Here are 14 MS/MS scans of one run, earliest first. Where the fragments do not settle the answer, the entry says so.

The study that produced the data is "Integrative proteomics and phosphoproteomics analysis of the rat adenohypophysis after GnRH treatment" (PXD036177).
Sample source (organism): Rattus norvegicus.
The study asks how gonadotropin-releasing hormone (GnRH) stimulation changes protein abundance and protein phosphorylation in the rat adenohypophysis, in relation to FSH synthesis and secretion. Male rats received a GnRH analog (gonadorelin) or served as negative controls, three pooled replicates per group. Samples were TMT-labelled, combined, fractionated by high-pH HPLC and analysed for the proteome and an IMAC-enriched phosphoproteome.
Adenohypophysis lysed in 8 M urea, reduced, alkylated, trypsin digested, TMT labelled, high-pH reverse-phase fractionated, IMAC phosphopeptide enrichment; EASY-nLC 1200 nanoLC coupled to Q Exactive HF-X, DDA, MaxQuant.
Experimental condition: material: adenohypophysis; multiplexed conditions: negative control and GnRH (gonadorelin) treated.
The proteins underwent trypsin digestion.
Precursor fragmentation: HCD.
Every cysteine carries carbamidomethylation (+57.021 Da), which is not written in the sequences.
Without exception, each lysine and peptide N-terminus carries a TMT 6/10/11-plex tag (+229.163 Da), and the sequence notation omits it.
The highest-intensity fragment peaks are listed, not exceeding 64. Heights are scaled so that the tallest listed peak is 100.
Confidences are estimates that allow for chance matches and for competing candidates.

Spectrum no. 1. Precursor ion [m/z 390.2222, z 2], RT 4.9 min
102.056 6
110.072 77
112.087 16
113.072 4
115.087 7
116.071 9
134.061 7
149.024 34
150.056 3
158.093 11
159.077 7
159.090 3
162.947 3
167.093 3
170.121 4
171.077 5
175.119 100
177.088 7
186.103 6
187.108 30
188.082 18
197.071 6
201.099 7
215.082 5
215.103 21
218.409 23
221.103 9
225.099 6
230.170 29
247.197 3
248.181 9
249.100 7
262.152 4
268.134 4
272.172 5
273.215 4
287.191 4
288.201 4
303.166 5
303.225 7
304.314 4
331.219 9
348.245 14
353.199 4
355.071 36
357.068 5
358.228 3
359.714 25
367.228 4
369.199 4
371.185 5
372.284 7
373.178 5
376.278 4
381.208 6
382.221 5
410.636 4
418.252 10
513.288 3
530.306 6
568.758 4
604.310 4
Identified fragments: no ion series assigned
Peptide matches: no peptide assigned

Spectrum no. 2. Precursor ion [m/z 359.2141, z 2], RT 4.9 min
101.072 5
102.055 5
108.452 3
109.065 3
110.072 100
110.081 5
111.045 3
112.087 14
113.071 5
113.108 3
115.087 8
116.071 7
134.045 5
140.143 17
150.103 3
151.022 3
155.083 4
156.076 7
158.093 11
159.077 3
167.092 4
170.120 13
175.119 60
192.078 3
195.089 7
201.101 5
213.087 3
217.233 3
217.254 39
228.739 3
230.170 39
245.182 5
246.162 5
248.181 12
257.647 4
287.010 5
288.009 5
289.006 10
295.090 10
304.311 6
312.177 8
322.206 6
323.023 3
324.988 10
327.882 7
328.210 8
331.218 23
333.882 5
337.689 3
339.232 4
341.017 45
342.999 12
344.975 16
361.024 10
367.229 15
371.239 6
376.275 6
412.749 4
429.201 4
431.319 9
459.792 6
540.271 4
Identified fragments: no ion series assigned
Peptide matches: not identified

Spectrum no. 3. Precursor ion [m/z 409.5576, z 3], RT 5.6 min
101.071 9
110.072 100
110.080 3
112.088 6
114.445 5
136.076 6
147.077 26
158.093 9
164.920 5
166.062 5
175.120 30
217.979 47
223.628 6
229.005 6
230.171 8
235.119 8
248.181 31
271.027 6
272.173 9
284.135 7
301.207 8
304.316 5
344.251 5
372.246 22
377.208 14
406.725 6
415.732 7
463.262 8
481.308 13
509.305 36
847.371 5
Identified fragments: no ion series assigned
Peptide matches: not identified

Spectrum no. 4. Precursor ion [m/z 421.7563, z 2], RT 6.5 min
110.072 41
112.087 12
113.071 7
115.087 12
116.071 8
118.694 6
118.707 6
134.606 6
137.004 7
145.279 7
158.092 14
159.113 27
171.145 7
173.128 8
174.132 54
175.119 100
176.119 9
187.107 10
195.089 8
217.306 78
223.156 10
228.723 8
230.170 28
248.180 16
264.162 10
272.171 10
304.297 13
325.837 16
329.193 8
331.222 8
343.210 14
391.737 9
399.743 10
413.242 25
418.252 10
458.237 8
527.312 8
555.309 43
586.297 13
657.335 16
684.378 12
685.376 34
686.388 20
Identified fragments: no ion series assigned
Peptide matches: no peptide assigned

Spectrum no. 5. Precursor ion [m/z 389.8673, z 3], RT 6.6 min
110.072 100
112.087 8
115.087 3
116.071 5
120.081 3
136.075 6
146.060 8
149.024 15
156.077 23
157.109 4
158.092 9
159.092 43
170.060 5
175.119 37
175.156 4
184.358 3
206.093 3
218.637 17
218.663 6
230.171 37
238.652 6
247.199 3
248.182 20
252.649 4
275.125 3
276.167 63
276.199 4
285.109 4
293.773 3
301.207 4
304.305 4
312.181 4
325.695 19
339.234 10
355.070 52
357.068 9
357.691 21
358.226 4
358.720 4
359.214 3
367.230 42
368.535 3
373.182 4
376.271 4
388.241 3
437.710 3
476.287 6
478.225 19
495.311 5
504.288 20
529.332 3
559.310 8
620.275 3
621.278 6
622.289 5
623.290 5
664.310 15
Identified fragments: 175.119 y1+ +R; 276.167 y2+ +T; 478.225 y4+ +SD; 664.310 y5+ +W; 367.230 b1+ +H; 504.288 b2+ +H; 252.649 b2++; 157.109 y1-H2O+; 158.092 y1-NH3+; 373.182 y3-H2O+; 437.710 b5-H2O++; 339.234 a1+; 476.287 a2+; 110.072 immonium H; 112.087 immonium R-NH3; 159.092 immonium W; 230.171 cleaved tag
Peptide matches:
  HHWSDTR 60%

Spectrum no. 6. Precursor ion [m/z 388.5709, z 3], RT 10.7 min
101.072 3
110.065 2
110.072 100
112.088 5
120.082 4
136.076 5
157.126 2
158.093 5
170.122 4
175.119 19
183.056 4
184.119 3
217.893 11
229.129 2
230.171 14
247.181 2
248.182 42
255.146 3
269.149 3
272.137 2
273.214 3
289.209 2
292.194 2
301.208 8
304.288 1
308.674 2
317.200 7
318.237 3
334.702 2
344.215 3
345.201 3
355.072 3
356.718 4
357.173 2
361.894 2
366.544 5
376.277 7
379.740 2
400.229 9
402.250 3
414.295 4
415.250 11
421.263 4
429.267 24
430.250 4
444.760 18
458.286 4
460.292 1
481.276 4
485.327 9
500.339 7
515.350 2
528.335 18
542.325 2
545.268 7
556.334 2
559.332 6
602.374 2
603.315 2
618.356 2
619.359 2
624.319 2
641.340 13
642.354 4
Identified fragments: no ion series assigned
Peptide matches: unassigned

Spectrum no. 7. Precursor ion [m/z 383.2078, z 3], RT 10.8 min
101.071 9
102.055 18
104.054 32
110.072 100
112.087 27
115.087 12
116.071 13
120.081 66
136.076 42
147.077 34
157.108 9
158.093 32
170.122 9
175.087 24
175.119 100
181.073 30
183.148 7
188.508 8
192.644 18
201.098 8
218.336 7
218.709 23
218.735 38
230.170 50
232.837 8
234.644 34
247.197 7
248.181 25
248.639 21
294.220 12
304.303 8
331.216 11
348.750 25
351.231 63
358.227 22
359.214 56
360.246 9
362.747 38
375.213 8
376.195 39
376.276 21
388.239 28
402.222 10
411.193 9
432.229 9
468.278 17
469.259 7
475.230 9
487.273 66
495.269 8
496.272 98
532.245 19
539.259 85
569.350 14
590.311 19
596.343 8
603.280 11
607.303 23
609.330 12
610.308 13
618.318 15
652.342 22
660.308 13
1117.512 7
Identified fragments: 175.119 y1+ +R; 376.195 y3+ +NS; 539.259 y4+ +Y; 652.342 y5+ +L; 359.214 b1+ +E; 496.272 b2+ +H; 248.639 b2++; 157.108 y1-H2O+; 158.093 y1-NH3+; 331.216 a1+; 468.278 a2+; 102.055 immonium E; 110.072 immonium H; 112.087 immonium R-NH3; 136.076 immonium Y; 230.170 cleaved tag
Peptide matches:
  EHLYNSR 70%

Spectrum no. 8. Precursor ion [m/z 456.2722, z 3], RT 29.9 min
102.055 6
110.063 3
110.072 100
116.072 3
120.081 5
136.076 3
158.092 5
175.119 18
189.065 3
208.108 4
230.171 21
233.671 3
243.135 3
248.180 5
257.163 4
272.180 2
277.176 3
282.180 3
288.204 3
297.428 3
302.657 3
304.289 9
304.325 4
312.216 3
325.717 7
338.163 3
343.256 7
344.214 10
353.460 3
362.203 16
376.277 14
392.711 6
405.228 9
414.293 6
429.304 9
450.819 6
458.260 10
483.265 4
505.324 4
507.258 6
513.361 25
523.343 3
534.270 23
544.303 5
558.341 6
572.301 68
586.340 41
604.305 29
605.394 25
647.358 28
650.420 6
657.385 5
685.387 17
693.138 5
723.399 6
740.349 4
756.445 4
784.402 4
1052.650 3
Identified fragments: 175.119 y1+ +R; 507.258 y5+; 604.305 y6+ +P; 302.657 y6++; 343.256 b1+ +L; 414.293 b2+ +A; 513.361 b3+ +V; 650.420 b4+ +H; 325.717 b4++; 158.092 y1-NH3+; 110.072 immonium H; 230.171 cleaved tag
Peptide matches:
  LAVHLPSSSAR 85%
Precursor error: +1.2 ppm
Apparently also in the isolation window: NLEHLEMVR (3+), giving 405.228 y3+; 534.270 y4+; 586.340 b3+; 647.358 y5+; 723.399 b4+

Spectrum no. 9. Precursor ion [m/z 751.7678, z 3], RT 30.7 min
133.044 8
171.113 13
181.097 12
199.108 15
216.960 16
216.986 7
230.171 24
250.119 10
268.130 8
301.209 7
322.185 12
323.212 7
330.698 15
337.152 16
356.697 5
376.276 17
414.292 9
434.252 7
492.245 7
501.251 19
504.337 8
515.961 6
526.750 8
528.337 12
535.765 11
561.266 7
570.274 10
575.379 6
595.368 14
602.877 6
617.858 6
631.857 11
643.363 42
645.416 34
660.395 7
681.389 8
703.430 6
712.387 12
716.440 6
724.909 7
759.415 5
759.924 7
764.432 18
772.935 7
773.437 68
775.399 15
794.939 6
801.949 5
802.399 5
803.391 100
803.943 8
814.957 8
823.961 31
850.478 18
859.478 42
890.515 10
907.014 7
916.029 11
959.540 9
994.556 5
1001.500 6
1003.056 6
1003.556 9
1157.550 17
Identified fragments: no ion series assigned
Peptide matches: no peptide assigned

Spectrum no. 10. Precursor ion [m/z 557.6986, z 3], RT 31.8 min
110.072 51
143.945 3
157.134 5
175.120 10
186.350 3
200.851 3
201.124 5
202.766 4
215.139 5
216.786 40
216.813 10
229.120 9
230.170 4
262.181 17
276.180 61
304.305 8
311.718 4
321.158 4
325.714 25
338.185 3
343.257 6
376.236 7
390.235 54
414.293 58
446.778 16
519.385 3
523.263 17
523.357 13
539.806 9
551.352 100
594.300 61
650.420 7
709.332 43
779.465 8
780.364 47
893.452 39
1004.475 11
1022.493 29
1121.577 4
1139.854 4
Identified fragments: no ion series assigned
Peptide matches: unidentified
Several fragments fit a peptide of similar m/z: IAHVELADAGQYR (3+), giving 175.120 y1+; 338.185 y2+; 414.293 b2+; 523.263 y4+; 551.352 b3+; 594.300 y5+; 650.420 b4+; 779.465 b5+; 780.364 y7+; 893.452 y8+; 1022.493 y9+

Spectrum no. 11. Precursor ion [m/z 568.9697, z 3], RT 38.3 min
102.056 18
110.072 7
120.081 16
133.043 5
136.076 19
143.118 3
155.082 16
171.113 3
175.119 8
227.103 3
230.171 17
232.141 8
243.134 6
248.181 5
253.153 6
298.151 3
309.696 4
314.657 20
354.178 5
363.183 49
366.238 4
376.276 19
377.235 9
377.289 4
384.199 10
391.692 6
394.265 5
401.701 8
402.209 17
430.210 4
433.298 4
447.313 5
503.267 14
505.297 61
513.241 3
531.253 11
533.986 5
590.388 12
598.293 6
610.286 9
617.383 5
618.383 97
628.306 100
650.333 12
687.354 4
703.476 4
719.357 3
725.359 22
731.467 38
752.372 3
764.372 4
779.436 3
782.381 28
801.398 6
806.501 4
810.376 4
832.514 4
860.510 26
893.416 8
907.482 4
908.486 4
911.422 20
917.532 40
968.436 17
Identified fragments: no ion series assigned
Peptide matches: not identified

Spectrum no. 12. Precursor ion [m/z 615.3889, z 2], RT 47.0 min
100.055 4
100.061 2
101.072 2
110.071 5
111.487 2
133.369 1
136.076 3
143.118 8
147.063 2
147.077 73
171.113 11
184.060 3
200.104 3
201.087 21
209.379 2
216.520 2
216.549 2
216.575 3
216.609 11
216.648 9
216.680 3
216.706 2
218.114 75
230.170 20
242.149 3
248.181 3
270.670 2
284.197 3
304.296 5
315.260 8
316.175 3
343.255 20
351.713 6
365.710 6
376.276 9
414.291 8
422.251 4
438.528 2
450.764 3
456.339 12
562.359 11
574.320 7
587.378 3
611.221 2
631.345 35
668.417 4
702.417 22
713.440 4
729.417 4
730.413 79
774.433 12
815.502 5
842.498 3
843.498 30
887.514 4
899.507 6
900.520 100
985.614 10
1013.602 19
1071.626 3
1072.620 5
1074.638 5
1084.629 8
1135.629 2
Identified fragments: no ion series assigned
Peptide matches: none found
Several fragments fit a peptide of similar m/z: LACGVIGIAQ (2+), giving 147.077 y1+; 218.114 y2+; 414.291 b2+; 574.320 b3+; 631.345 b4+; 730.413 b5+; 843.498 b6+; 900.520 b7+; 1013.602 b8+

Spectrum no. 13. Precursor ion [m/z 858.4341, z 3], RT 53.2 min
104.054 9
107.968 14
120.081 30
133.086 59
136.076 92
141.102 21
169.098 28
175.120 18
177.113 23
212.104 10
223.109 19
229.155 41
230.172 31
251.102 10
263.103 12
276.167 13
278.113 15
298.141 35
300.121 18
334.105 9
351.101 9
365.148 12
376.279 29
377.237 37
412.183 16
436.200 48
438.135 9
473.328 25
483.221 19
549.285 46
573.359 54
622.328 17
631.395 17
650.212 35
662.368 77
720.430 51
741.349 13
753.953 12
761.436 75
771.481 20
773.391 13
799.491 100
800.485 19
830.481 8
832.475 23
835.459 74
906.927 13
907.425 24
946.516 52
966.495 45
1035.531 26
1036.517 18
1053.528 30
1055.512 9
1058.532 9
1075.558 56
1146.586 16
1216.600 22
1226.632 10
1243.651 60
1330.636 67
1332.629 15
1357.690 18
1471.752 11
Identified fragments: no ion series assigned
Peptide matches: no confident match

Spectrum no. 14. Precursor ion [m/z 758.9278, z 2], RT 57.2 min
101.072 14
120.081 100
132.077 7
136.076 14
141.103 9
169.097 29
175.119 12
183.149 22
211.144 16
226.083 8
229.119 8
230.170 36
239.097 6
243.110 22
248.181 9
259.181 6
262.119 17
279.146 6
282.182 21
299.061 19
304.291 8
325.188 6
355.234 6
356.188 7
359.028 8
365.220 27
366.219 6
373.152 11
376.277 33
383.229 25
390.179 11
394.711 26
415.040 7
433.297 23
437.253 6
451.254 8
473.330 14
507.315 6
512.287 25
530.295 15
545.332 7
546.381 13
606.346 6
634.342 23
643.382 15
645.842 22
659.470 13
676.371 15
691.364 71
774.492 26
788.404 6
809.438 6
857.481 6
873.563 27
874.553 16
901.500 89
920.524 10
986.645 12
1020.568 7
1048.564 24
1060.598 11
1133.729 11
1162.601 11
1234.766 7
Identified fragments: no ion series assigned
Peptide matches: no confident match